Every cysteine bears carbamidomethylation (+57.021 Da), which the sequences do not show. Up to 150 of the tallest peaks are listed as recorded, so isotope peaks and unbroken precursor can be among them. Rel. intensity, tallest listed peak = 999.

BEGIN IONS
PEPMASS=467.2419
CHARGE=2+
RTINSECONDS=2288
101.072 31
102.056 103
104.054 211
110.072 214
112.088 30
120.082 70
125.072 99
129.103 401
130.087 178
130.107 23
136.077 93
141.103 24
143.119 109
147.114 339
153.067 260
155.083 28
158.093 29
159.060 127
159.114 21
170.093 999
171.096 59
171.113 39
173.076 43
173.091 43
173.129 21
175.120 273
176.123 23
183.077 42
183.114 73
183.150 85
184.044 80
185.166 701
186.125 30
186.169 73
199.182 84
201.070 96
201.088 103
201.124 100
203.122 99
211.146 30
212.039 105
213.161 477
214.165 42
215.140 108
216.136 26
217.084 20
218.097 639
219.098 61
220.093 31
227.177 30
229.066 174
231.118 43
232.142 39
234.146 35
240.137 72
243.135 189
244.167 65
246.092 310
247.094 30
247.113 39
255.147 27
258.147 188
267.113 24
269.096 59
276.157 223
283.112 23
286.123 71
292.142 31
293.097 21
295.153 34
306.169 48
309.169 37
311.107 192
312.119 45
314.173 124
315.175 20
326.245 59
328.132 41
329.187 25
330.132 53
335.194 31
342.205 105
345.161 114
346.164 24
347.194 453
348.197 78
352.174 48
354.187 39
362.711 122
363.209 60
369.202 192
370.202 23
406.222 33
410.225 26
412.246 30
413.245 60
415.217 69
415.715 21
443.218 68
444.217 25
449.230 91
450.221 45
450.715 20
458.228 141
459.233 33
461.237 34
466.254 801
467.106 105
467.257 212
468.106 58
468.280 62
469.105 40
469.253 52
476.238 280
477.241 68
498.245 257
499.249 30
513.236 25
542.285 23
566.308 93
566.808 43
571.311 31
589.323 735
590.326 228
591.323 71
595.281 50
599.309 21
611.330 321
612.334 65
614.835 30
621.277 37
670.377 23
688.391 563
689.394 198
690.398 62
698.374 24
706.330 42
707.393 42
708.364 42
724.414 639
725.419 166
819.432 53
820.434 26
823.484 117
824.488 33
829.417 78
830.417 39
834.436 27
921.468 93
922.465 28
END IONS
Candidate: NMVLEAEK [99%]
Monoisotopic mass: 932.4637 Da
Mass error: +5.9 ppm
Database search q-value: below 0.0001
Taxon: Candida albicans
Residues whose order the peaks leave open: none
Marked peaks:
y5: 589.323
a2: 218.097
y6: 688.391
y3: 347.194
y1-H2O: 129.103
y1: 147.114
b2: 246.092
y4: 476.238
y5 iso1: 590.326
y2: 276.157
immonium M: 104.054
y6 iso1: 689.394
y2-H2O: 258.147
y1-NH3: 130.087
b2-NH3: 229.066
y4-H2O: 458.228
int(LEA): 314.173
b3: 345.161
int(VLE): 342.205
immonium E: 102.056
y3 iso1: 348.197
int(LEAE): 443.218
y4 iso1: 477.241
y6 iso2: 690.398
a2 iso1: 219.098
int(VLEA): 413.245
y7: 819.432
int(EAE): 330.132
int(EAE-H2O): 312.119
b3-NH3: 328.132
y4-H2O iso1: 459.233
y5-H2O: 571.311
b2 iso1: 247.094
y7 iso1: 820.434
int(LEAE) iso1: 444.217
y3-H2O: 329.187
b3 iso1: 346.164
y1-H2O iso1: 130.107
y6-H2O: 670.377
int(LEA) iso1: 315.175

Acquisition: The sample was sourced from Candida albicans. Conditions of this sample: material: isolated mitochondria; extract: FASP trypsin digest. Digestion protease: trypsin. Mass spectrometer: LTQ Orbitrap Elite. Fragmentation method: HCD.